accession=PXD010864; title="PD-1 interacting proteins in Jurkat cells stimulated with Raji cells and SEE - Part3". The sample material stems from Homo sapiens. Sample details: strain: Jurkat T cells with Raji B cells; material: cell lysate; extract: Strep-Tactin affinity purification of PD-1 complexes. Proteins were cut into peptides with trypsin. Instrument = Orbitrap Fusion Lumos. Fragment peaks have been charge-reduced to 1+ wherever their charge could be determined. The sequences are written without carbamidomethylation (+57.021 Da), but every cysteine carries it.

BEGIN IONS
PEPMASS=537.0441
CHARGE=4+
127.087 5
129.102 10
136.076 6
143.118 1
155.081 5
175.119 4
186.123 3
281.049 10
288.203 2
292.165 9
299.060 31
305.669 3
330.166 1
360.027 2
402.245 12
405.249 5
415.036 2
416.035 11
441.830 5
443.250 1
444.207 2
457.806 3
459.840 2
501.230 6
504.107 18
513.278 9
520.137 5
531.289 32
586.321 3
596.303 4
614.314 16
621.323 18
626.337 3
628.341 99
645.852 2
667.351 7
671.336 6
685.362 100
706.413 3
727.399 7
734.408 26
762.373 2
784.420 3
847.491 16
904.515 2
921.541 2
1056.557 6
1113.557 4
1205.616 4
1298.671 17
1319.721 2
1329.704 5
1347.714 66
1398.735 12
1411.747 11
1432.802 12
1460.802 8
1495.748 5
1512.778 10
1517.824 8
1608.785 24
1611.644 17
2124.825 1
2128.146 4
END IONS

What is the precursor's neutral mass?
First m/z − 1.00728, then × 4: 2144.147 Da.

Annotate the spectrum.
175.119,y1
288.203,y2
402.245,y3
531.289,y4
628.341,y5
685.362,y6
1113.557,y10
1298.671,y12
1411.747,y13
292.165,b2
405.249,b3
621.323,b5
734.408,b6
847.491,b7
904.515,b8
645.852,b11(2+)
1347.714,b12
1460.802,b13
1517.824,b14
513.278,y4-18
305.669,y5-18(2+)
667.351,y6-18
1329.704,b12-18
706.413,a6
1319.721,a12
1432.802,a13
127.087,GP-28 internal
155.081,GP internal
186.123,GK internal
330.166,ITD internal
443.250,ITDI internal
444.207,GKEE internal
136.076,imm Y

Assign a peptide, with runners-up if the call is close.
YKITDIIGKEEGIGPENLR
Estimated probability: 0.98
Competing matches: -

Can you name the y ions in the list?
y1, y2, y3, y4, y5, y6, y10, y12 and y13.

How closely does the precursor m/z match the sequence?
m/z calculated: 537.0442. Resulting error: -0.2 ppm.

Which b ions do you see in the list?
b2, b3, b5, b6, b7, b8, b11, b12, b13 and b14.

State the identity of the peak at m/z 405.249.
Ion: b3. m/z: 405.249. Corresponds to the first 3 residues (YKI), charge 1+.